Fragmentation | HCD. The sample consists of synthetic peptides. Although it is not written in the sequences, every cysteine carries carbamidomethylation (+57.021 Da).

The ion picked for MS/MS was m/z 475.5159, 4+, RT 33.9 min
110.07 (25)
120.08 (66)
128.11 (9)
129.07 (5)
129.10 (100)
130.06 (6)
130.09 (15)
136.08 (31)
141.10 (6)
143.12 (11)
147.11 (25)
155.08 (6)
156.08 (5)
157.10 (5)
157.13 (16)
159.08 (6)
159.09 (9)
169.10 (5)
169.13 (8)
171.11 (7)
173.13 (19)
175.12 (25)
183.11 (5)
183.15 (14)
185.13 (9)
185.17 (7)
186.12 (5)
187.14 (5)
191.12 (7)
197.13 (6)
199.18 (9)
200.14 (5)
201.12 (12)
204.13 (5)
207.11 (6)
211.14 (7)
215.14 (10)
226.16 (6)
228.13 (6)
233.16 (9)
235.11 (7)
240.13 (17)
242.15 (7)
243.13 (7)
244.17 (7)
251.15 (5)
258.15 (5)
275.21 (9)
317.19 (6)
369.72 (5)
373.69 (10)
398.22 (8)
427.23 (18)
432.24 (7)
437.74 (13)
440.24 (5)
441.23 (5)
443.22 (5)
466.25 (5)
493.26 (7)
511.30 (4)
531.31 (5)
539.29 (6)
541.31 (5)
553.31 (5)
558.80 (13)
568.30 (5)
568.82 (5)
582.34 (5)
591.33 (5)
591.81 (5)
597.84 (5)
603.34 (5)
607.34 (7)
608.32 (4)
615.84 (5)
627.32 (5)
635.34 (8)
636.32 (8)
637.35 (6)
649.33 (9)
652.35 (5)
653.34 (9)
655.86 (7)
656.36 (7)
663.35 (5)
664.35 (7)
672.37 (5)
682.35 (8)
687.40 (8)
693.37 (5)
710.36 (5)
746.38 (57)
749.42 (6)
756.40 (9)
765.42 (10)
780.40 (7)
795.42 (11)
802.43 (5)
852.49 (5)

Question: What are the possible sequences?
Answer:
* QKLWNILEKPGSSTAAR [99%]

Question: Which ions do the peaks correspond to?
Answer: 175.12 is y1, 317.19 is y3, 649.33 is y7, 746.38 is y8, 373.69 is y8 2+, 437.74 is y9 2+, 558.80 is y11 2+, 672.37 is y13 2+, 493.26 is y10-H2O 2+, 756.40 is y14-H2O 2+, 240.13 is b2-NH3, 120.08 is b2-H2O 2+, 539.29 is b4-NH3, 652.35 is b5-H2O, 653.34 is b5-NH3, 568.82 is b9-NH3 2+, 159.09 is W immonium